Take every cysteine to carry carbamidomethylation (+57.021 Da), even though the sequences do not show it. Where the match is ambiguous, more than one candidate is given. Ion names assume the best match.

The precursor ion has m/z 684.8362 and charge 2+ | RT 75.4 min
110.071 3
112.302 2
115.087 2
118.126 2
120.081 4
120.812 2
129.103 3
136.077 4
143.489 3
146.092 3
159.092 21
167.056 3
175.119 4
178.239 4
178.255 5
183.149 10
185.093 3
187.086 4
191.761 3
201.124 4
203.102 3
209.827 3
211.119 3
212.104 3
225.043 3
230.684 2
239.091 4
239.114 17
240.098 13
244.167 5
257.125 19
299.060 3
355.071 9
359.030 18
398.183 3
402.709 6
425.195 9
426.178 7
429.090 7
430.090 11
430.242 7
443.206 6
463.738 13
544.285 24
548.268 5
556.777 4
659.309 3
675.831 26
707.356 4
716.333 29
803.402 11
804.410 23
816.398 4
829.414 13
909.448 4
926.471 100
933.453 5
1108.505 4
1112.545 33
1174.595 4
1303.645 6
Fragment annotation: y1+ at 175.119 | y4+ at 430.242 | y5+ at 544.285 | y6+ at 659.309 | y7+ at 716.333 | y8+ at 829.414 | y9+ at 926.471 | y9++ at 463.738 | y10+ at 1112.545 | y10++ at 556.777 | b2+ at 257.125 | b3+ at 443.206 | y9-NH3+ at 909.448 | y10-NH3++ at 548.268 | b2-H2O+ at 239.114 | b2-NH3+ at 240.098 | b3-H2O+ at 425.195 | b3-NH3+ at 426.178 | precursor-H2O++ at 675.831 | internal PS at 185.093 | internal NP at 212.104 | Imm-W at 159.092
Candidate sequences:
* QQWPIGDNPSAR (confidence 99%)
Molecular formula: C59H89N19O19
Precursor error: -0.3 ppm
Backbone bonds with an ion: 8 of 11
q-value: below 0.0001
Protein: Lamin-1 (lmn-1, Q21443)
Residues: 523-534

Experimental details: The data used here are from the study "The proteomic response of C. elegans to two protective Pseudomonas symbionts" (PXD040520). Sample from Caenorhabditis elegans. Sample details: material: whole body; genotype: wild type; treatment: Escherichia coli OP50 (control); time: 12 h post L4 (young adult); medium: peptone-free medium plates. enzyme=trypsin. Acquired on Orbitrap Fusion Lumos with HCD.